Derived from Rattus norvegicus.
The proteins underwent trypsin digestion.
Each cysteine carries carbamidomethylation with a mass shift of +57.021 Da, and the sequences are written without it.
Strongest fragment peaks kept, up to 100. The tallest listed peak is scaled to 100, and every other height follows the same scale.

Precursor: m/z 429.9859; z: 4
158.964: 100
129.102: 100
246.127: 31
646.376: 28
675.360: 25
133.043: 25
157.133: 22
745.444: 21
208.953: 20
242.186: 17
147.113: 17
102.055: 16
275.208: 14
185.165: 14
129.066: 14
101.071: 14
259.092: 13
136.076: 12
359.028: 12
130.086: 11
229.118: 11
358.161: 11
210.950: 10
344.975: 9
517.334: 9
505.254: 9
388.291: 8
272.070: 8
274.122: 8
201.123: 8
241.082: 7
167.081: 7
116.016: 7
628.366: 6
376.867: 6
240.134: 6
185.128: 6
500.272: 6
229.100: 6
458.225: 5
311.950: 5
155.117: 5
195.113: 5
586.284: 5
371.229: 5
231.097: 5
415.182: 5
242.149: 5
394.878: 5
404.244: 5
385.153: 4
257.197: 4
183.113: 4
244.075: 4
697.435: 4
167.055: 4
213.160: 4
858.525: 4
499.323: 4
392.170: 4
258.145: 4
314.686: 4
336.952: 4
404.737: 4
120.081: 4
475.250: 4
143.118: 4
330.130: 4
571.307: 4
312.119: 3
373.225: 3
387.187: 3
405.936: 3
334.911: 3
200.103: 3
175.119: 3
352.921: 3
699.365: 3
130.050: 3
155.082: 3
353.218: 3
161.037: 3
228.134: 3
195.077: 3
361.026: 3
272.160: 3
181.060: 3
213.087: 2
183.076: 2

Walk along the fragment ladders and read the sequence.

From precursor m/z 429.9859 and charge 4+, the neutral mass comes to 1715.914 Da.

y series, C-terminal residue first, counted from water plus a proton (19.018):
y1 147.113: +128.095 = K
y2 275.208: +128.095 = K
y3 388.291: +113.083 = L/I
y4 517.334: +129.043 = E
y5 646.376: +129.042 = E
y6 745.444: +99.068 = V
y7 858.525: +113.081 = L/I
From the last y ion to the intact peptide (MH+): 858.40 = a gap (residues unknown)

b series | from N-terminus | start H+ (1.007):
b2 242.186: +241.179 = possibly K + L/I (order not shown)
b3 371.229: +129.043 = E
b4 500.272: +129.043 = E
b5 571.307: +71.035 = A
b6 699.365: +128.058 = Q

The complement of y 858.525 lies 160.04 from b 699.365: C(+57.02)

Sequence with mass gaps: (241.179 Da)EEAQCLVEELKK. Each L may be isoleucine.

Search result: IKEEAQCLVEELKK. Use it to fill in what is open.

The gap of 241.179 is IK, calculated 241.179.
The peptide's calculated mass is 1715.913 Da.

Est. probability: 0.99
Labelled peaks:
129.102 y1-H2O+
646.376 y5+
133.043 imm. C(cam)
745.444 y6+
242.186 b2+
147.113 y1+
102.055 imm. E
275.208 y2+
101.071 imm. Q
130.086 y1-NH3+
517.334 y4+
388.291 y3+
628.366 y5-H2O+
500.272 b4+
371.229 b3+
257.197 y2-H2O+
858.525 y7+
499.323 y4-H2O+
314.686 y5-H2O++
571.307 b5+
373.225 y6++
699.365 b6+
353.218 b3-H2O+